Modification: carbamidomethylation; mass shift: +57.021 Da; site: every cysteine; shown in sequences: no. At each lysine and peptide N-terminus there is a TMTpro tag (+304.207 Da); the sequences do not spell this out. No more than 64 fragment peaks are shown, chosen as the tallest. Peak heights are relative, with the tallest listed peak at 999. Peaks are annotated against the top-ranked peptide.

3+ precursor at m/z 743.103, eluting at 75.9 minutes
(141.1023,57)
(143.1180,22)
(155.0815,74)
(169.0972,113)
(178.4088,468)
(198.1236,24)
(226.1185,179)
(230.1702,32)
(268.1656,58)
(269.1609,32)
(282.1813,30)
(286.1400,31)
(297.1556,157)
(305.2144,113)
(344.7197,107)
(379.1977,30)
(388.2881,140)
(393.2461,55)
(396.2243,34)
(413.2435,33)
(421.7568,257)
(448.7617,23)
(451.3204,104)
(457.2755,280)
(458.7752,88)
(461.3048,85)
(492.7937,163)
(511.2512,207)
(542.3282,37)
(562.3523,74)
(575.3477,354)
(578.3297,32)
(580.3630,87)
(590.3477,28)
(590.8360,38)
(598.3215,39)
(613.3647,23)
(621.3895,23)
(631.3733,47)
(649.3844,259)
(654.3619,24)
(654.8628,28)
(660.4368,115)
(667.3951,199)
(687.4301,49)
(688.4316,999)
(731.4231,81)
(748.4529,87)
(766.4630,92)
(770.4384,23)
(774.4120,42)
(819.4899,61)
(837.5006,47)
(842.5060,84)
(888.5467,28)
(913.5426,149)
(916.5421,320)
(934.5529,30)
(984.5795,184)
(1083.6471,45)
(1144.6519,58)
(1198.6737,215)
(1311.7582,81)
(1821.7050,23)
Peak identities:
| m/z | ion |
|---|---|
| 451.3204 | y(1) +K |
| 580.3630 | y(2) +E |
| 649.3844 | y(3) +S(-18.01) |
| 748.4529 | y(4) +V |
| 819.4899 | y(5) +A |
| 916.5421 | y(6) +P |
| 458.7752 | y(6)^2+ |
| 1144.6519 | y(8) +DL |
| 770.4384 | y(13)^2+ |
| 461.3048 | b(2) +GV |
| 575.3477 | b(3) +N |
| 688.4316 | b(4) +L |
| 842.5060 | b(6) +PG |
| 913.5426 | b(7) +A |
| 984.5795 | b(8) +A |
| 1083.6471 | b(9) +V |
| 1198.6737 | b(10) +D |
| 1311.7582 | b(11) +L |
| 562.3523 | y(2)-18 |
| 631.3733 | y(3)-18 |
| 731.4231 | y(4)-17 |
| 613.3647 | y(9)-18^2+ |
| 660.4368 | a(4) |
| 141.1023 | internal PA-28 |
| 155.0815 | internal PG |
| 169.0972 | internal PA |
| 226.1185 | internal PGA |
| 268.1656 | internal LPG |
| 282.1813 | internal LPA |
| 286.1400 | internal AVD |
| 297.1556 | internal PGAA |
| 396.2243 | internal PGAAV |
| 511.2512 | internal PGAAVD |
| 305.2144 | tag ion |
Interpretation: GVNLPGAAVDLPAVS(-18.01)EK - 45%; alternatively other - 55%

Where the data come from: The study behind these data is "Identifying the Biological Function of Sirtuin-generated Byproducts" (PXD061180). Organism: Homo sapiens. Conditions of this sample: strain: HCT116; material: cell lysate; extract: soluble fraction after 48-58 °C heat gradient; multiplexed treatments: water control, O-acetyl-ADP-ribose, ADP-ribose, nicotinamide, NAD, AMP (1 mM each). Peptides were produced with trypsin as the protease. MS2 spectra: HCD, acquired on Orbitrap Fusion Lumos.